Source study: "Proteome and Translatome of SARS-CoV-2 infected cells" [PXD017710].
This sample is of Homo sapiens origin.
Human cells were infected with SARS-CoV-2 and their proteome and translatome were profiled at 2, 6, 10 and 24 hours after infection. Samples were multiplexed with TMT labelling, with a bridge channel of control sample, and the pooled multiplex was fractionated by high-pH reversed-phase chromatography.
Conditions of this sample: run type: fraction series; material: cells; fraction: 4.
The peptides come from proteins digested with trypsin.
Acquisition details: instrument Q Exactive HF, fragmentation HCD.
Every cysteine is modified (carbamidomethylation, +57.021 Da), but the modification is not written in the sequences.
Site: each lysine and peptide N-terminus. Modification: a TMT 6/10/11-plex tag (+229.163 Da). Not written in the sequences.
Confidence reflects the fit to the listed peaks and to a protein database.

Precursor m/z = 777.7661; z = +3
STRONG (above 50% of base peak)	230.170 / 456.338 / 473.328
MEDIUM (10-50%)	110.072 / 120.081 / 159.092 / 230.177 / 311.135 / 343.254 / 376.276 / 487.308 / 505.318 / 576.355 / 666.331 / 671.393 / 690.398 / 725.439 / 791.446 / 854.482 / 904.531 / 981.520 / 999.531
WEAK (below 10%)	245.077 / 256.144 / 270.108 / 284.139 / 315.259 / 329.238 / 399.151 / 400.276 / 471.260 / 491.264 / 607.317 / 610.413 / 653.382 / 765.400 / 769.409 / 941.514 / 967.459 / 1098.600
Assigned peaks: y1 +K = 376.276, y2 +E = 505.318, y3 +A = 576.355, y4 +N = 690.398, y5 +T = 791.446, y6 +L = 904.531, b1 +I = 343.254, b2 +I = 456.338, b4 +PG = 610.413, b5 +D = 725.439, b6 +E = 854.482, b7 +S = 941.514, y2-H2O = 487.308, a1 = 315.259, internal-DE = 245.077, internal-PGD = 270.108, internal-PGDE = 399.151, intact tag = 230.170
Best match: IIPGDESSNATLLTNAEK (0.99)
Molecular formula: C95[13C]8H173N23[15N]2O35 | Calculated monoisotopic mass: 2330.2735 Da | Error: +1.3 ppm | Share of listed intensity explained: 52% | Backbone bonds with an ion: 12 of 17 | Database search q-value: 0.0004 | Protein: Membrane-associated guanylate kinase, WW and PDZ domain-containing protein 1 (MAGI1, Q96QZ7) | Species: Homo sapiens | Measured neutral mass: 2330.276 Da | Residues the ladder does not order: P3-G4, S8-L12